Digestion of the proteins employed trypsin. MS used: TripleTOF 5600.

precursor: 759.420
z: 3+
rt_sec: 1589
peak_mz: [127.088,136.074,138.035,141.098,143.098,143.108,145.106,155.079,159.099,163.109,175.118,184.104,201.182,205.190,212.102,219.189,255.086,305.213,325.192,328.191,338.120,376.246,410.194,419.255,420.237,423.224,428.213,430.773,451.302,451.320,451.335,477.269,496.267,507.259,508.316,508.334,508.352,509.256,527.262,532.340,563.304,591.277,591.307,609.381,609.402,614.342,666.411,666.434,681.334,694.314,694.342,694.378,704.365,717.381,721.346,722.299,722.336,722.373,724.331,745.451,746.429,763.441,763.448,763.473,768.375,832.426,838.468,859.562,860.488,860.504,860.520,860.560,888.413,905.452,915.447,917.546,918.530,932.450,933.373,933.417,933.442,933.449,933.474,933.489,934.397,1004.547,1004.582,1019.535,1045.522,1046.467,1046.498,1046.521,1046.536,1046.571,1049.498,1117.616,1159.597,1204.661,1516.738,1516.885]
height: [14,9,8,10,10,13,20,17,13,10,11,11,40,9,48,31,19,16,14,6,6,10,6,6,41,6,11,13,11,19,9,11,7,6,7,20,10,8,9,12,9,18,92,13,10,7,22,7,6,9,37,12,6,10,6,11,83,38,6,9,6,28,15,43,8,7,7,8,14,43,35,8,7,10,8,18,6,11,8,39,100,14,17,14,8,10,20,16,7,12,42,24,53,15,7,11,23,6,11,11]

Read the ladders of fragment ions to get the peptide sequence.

The precursor ion (m/z 759.420, charge 3+) has a neutral mass of 2275.238 Da.

In the y series, reading runs from the C-terminus and begins at water plus a proton (19.018):
y1 451.320: +432.302 = K(+304.21)
y2 508.334: +57.014 = G
y3 609.381: +101.047 = T
y4 666.411: +57.030 = G
y5 763.473: +97.062 = P
y6 860.520: +97.047 = P
y7 917.546: +57.026 = G
y8 1004.582: +87.036 = S
Final y -> MH+: 1271.66 = a stretch of undetermined residues

b ions, from the N-terminus, starting at a proton (1.007):
b1 420.237: +419.230 = D with the terminal +304.21
b2 477.269: +57.032 = G
b3 591.307: +114.038 = N
b4 722.336: +131.029 = M
b6 933.442: +211.106 = possibly N + P
b7 1046.521: +113.079 = L/I
b8 1159.597: +113.076 = L/I

Joining the ladders at b 1159.597 and y 1004.582: 113.07 = L/I

Together the steps give (itraq8)-DGNM[211.106 Da]LLLSGPPGTGK(itraq8), with each open stretch written as its mass. Leu and Ile weigh the same, so both are written L.

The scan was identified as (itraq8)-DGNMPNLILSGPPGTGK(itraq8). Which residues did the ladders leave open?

Gap 211.106 -> PN (211.096)
Peptide mass: 2275.246 Da (calculated).

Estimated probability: 0.99
Matched peaks: 305.213 whole tag; 325.192 y_4-NH3²⁺; 420.237 b_1; 451.320 y_1; 477.269 b_2; 508.334 y_2; 563.304 a_3; 591.307 b_3; 609.381 y_3; 666.411 y_4; 722.336 b_4; 745.451 y_5-H2O; 746.429 y_5-NH3; 763.473 y_5; 860.520 y_6; 905.452 a_6; 915.447 b_6-H2O; 917.546 y_7; 933.442 b_6; 1004.582 y_8; 1046.521 b_7; 1159.597 b_8